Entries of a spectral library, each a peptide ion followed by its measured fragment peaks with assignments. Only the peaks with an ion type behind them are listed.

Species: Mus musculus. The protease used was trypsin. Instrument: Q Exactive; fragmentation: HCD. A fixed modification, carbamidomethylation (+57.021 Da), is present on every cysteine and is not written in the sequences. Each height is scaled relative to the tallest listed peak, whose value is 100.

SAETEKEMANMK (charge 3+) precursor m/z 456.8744
102.055	22	immonium E
104.053	13	immonium M
129.102	69	y(1)-H2O
130.086	18	y(1)-NH3
131.081	100	a(2)
147.112	26	y(1)
159.076	31	b(2)
173.091	7	internal AE-CO
201.086	6	internal AE
203.102	11	internal ET-CO
213.086	9	internal ET-H2O
231.097	8	internal ET
278.152	13	y(2)
371.153	17	b(4)-H2O
392.195	8	y(3)
426.208	8	y(7)++
463.231	13	y(4)
541.253	9	y(9)++
594.272	15	y(5)
596.768	13	y(10)-H2O++
605.773	7	y(10)++
Probability: 0.99

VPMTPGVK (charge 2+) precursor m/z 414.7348
70.065	100	immonium P
72.081	79	immonium V
84.081	14	immonium K-NH3
129.102	15	y(1)-H2O
130.086	12	y(1)-NH3
147.112	20	y(1)
155.081	4	internal PG
169.133	13	a(2)
197.127	8	b(2)
201.105	27	internal PM-CO
229.100	17	internal PM
246.180	3	y(2)
254.149	8	internal PGV
303.201	4	y(3)
330.147	11	internal PMT
355.196	4	internal TPGV
356.195	13	y(7)-H2O++
365.201	100	y(7)++
400.254	52	y(4)
483.291	5	y(5)-H2O
484.221	4	internal PMTPG
501.301	31	y(5)
565.279	3	b(6)-H2O
583.289	4	b(6)
632.341	29	y(6)
729.394	12	y(7)
Probability: 0.99